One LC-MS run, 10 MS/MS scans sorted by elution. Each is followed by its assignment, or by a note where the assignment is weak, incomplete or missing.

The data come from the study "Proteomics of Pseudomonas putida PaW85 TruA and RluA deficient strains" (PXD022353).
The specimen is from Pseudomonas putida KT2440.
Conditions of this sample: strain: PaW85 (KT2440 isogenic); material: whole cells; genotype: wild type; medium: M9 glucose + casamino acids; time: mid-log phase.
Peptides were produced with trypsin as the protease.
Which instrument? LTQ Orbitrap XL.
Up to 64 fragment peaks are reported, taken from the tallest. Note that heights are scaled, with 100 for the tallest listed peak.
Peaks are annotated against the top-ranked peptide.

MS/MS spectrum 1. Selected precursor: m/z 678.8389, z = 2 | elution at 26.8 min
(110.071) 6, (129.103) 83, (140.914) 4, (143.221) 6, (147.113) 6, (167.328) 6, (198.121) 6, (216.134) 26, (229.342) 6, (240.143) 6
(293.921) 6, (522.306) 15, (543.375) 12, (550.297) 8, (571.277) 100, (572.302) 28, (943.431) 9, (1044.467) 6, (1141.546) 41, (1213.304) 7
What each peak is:
129.10 y1-18
147.11 y1
198.12 b2-18
216.13 b2
571.28 y12^2+
572.30 y6
1141.55 y12
Proposed peptides:
- SKPTADNAPN[+0.9840]AAAK [favoured]

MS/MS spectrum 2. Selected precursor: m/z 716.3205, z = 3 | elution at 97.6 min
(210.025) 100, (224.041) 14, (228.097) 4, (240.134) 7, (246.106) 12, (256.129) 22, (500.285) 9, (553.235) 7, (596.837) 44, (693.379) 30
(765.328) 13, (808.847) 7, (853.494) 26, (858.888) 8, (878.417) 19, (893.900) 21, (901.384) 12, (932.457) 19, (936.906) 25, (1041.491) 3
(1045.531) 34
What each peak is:
256.13 b3-18
553.24 b11^2+
765.33 y6
808.85 y13^2+
878.42 y7
901.38 y15^2+
936.91 y16^2+
Proposed peptides:
- SSVANAHDADHYIC[+57.0215]SFSHK picked at isotope +1 [probable]
Formula: C91H132N28O31S

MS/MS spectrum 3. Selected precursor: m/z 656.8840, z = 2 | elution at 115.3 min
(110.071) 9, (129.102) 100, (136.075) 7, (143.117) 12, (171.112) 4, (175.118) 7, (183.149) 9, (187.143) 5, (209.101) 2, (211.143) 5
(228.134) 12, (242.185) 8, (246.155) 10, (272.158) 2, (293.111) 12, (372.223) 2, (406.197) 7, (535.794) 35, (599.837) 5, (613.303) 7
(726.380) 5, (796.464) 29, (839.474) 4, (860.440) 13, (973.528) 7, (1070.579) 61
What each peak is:
175.12 y1
242.19 b2
246.16 y2
535.79 y10^2+
599.84 y11^2+
860.44 y8
973.53 y9
1070.58 y10
Proposed peptides:
- IKPLEDALVSAR picked at isotope +1 [secure]
Formula: C58H102N16O18

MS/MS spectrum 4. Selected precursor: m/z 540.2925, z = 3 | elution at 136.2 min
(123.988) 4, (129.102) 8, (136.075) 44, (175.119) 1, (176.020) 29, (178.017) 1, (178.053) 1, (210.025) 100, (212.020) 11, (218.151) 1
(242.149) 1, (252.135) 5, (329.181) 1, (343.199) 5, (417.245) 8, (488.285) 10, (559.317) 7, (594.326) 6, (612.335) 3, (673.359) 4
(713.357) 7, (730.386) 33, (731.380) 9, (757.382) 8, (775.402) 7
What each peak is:
129.10 y1-18
136.08 Imm-Y
218.15 y2
242.15 b2
329.18 y3-17
343.20 b3
417.25 y4
488.29 y5
559.32 y6
594.33 b6-18
612.34 b6
673.36 y7
713.36 y8-17
730.39 y8
757.38 b7-18
775.40 b7
Proposed peptides:
- QLTPATYIGNAAAQAK picked at isotope +1 [secure]
Formula: C71H116N20O23

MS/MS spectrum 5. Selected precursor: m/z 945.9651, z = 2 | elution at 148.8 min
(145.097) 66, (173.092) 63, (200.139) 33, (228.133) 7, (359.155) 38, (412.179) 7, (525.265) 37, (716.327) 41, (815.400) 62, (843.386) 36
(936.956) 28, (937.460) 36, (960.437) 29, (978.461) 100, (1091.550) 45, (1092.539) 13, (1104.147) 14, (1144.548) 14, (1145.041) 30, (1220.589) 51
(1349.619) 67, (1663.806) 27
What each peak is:
145.10 int. TA-28
173.09 int. TA
200.14 a2
228.13 b2
412.18 b4-17
525.27 b5-17
716.33 y7
815.40 y8
936.96 precursor-18^2+
937.46 precursor-17^2+
960.44 y9-18
978.46 y9
1091.55 y10
1220.59 y11
1349.62 y12
1663.81 y15
Proposed peptides:
- QVSNLEELYVN[-17.0265]GSQTAR [outside chance]
- QVSNLEELYVNGSQ[-17.0265]TAR [outside chance]

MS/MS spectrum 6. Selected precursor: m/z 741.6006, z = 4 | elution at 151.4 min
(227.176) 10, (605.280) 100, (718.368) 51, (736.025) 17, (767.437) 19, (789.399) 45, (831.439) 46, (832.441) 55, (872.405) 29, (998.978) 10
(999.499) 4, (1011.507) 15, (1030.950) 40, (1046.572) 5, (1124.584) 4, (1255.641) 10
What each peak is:
605.28 y5
718.37 y6
789.40 y7
872.41 b17^2+
1030.95 b20^2+
Proposed peptides:
- GDKVQRGDIMADGPSTDMGELALGQNMR picked at isotope +1 [uncertain]

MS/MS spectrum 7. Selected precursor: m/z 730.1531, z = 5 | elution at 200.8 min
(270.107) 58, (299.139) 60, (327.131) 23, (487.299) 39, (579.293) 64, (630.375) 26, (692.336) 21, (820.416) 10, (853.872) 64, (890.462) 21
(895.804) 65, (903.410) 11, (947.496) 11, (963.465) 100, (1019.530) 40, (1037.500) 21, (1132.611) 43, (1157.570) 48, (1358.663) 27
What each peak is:
270.11 int. PGD
579.29 y9^2+
630.38 y5
853.87 y14^2+
903.41 y15^2+
963.47 y25^3+
1157.57 y9
1358.66 b12
Proposed peptides:
- VINDVSEMDKVQPGDVLVSDMTDPDWEPVMKR picked at isotope +2 [uncertain]

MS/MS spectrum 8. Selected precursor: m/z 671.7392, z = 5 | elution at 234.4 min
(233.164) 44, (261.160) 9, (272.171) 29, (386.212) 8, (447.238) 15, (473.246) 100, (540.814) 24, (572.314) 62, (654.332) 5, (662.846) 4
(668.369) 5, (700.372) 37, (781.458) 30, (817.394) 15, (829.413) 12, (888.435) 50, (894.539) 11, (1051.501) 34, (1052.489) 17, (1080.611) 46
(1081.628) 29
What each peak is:
272.17 y2
386.21 y3
473.25 y4
572.31 y5
654.33 b7
700.37 y6
817.39 b8
829.41 y7
888.44 b9
1051.50 b10
Proposed peptides:
- FVGHAAAYAYLAM[+15.9949]QDAIKDAGLTEEQVSNPR picked at isotope +2 [probable]
Formula: C147H226N40O48S

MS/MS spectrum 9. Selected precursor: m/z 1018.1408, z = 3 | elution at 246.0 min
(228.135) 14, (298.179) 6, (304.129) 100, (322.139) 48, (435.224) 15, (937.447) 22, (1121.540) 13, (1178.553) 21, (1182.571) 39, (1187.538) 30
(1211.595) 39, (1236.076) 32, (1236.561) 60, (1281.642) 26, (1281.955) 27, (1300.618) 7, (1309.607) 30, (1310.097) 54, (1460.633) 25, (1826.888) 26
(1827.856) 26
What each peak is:
304.13 b3-18
322.14 b3
435.22 b4
937.45 y8
1121.54 y20^2+
1178.55 y21^2+
1187.54 y10
1236.08 y22^2+
1300.62 y11
1309.61 y23^2+
1460.63 y12
1826.89 y16
Proposed peptides:
- GTYLFDNGDDKPGVIC[+57.0215]LSYSWMSDALK [uncertain]
- GTYLFDNGDDKPGVIC[+57.0215]LSYAWM[+15.9949]SDALK [outside chance]

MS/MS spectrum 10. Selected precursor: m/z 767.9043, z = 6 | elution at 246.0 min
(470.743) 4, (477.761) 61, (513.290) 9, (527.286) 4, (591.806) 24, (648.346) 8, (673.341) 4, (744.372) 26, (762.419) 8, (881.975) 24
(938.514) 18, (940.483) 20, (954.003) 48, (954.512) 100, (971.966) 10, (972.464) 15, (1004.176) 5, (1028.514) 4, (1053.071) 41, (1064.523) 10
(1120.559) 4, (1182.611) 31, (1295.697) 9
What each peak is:
470.74 b8^2+
477.76 y8^2+
527.29 b9^2+
591.81 b10^2+
648.35 b11^2+
673.34 y5
744.37 y6
940.48 b8
954.00 b17-17^2+
954.51 y8
1182.61 b10
1295.70 b11
Proposed peptides:
- IADRIEQNLELLAITETWDN[+0.9840]GKPIRETLNADIPLAVDHFR picked at isotope +1 [uncertain]
- IADRIEQNLELLAITETWDNGKPIRETLN[+0.9840]ADIPLAVDHFR picked at isotope +1 [outside chance]